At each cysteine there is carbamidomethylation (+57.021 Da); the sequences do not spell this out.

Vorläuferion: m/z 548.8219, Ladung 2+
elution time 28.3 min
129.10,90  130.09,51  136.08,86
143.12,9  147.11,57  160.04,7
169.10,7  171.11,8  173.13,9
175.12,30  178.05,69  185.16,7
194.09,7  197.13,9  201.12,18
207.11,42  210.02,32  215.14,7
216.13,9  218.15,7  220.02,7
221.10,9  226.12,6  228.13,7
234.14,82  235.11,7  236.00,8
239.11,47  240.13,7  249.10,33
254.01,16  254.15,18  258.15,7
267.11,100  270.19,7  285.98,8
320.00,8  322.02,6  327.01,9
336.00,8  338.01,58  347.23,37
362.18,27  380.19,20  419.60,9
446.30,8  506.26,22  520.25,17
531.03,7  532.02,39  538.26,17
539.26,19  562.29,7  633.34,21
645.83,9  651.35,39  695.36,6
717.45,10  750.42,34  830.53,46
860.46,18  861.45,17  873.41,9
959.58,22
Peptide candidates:
- HELASLVLSK, 0.99
Calculated monoisotopic mass: 1095.6288 Da; Matched intensity: 54%; Bond coverage: 8 of 9; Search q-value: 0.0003; From protein: 26S proteasome non-ATPase regulatory subunit 1 (psmD1, Q54JM5); Taxon: Dictyostelium discoideum; Precursor neutral mass: 1095.629 Da; Order taken from the database: A4-S5
Matched peaks:
y1-H2O 129.10
y1-NH3 130.09
y1 147.11
internal-SL-CO 173.13
internal-SL 201.12
y2-H2O 216.13
y2 234.14
a2 239.11
b2-H2O 249.10
b2 267.11
y3 347.23
b3-H2O 362.18
b3 380.19
y4 446.30
b5-H2O 520.25
b5 538.26
b6-H2O 633.34
b6 651.35
y7 717.45
b7 750.42
y8 830.53
y9 959.58

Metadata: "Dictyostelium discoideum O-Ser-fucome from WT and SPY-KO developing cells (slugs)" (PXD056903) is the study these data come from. The sample under study is from Dictyostelium discoideum. Digestion protease: trypsin. Instrument: Q Exactive Plus; fragmentation: HCD.